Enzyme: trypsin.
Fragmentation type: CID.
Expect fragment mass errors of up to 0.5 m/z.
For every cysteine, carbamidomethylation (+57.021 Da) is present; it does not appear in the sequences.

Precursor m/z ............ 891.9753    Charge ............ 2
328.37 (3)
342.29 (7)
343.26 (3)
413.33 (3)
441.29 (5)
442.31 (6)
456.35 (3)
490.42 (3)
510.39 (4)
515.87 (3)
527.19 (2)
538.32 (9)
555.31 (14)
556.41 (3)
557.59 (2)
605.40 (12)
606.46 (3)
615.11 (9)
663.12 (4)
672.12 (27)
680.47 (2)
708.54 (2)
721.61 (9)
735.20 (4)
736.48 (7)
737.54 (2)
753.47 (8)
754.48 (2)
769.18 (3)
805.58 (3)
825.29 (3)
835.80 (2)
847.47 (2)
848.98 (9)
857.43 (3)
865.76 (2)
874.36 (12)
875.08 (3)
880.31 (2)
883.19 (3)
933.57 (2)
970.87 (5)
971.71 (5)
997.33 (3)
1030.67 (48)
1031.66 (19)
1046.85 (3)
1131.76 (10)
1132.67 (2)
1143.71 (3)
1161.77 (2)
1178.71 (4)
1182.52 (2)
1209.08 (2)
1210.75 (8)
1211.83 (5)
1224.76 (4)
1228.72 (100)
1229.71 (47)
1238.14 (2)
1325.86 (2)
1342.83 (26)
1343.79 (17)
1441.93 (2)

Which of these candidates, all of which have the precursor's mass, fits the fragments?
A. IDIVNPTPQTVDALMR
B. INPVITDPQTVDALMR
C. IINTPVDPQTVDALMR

Answer: A

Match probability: 0.99
Fragment matches: 1228.72 -> y11 | 1030.67 -> y9 | 1229.71 -> y11 iso1 | 672.12 -> y12++ | 1342.83 -> y12 | 1031.66 -> y9 iso1 | 1343.79 -> y12 iso1 | 555.31 -> b5 | 605.40 -> y5 | 1131.76 -> y10 | 615.11 -> y11++ | 538.32 -> b5-NH3 | 721.61 -> y13++ | 1210.75 -> y11-H2O | 753.47 -> b7 | 736.48 -> b7-NH3 | 342.29 -> b3 | 441.29 -> b4 | 1211.83 -> y11-H2O iso1 | 1178.71 -> b11 | 556.41 -> b5 iso1 | 606.46 -> y5 iso1 | 490.42 -> y4 | 883.19 -> precursor-H2O++ | 413.33 -> a4 | 515.87 -> y9++ | 805.58 -> y7 | 754.48 -> b7 iso1 | 1132.67 -> y10 iso1 | 1161.77 -> b11-NH3 | 737.54 -> b7-NH3 iso1 | 1441.93 -> y13 | 933.57 -> y8